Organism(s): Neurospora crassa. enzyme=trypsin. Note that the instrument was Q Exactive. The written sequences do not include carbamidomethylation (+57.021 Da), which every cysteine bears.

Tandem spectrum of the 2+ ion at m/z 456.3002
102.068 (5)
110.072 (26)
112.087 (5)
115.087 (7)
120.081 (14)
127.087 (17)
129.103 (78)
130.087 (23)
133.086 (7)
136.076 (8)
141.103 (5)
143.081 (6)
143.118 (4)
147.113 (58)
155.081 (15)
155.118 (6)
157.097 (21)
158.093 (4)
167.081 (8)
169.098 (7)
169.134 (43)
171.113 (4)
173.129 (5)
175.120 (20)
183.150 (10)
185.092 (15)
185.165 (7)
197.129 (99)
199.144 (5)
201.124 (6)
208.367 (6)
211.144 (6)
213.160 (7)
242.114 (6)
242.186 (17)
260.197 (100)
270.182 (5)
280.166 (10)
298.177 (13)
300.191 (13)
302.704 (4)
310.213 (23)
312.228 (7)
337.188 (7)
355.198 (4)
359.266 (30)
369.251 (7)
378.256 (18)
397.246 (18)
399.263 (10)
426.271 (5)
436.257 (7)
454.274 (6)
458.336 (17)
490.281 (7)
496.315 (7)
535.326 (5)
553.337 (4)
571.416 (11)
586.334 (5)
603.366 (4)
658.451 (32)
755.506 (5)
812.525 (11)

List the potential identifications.
VGPSIVVLK [0.99]

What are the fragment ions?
{"147.113": "y1", "260.197": "y2", "359.266": "y3", "458.336": "y4", "571.416": "y5", "658.451": "y6", "755.506": "y7", "378.256": "y7++", "812.525": "y8", "157.097": "b2", "553.337": "b6", "130.087": "y1-NH3", "242.186": "y2-H2O", "369.251": "y7-H2O++", "436.257": "b5-H2O", "535.326": "b6-H2O", "129.103": "a2", "127.087": "int. GP-CO", "155.081": "int. GP", "167.081": "int. PS-H2O", "173.129": "int. SI-CO", "185.092": "int. PS", "185.165": "int. IV-CO", "199.144": "int. VV", "201.124": "int. SI", "213.160": "int. IV", "242.114": "int. GPS", "280.166": "int. PSI-H2O", "298.177": "int. PSI", "300.191": "int. SIV", "312.228": "int. IVV", "355.198": "int. GPSI", "397.246": "int. PSIV", "399.263": "int. SIVV", "496.315": "int. PSIVV"}

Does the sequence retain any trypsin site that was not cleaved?
None were missed.

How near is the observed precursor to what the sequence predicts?
The error is +0.8 ppm relative to the theoretical m/z of 456.2999.

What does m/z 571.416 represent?
m/z 571.416, ion y5, the last 5 residues (IVVLK), charge 1+.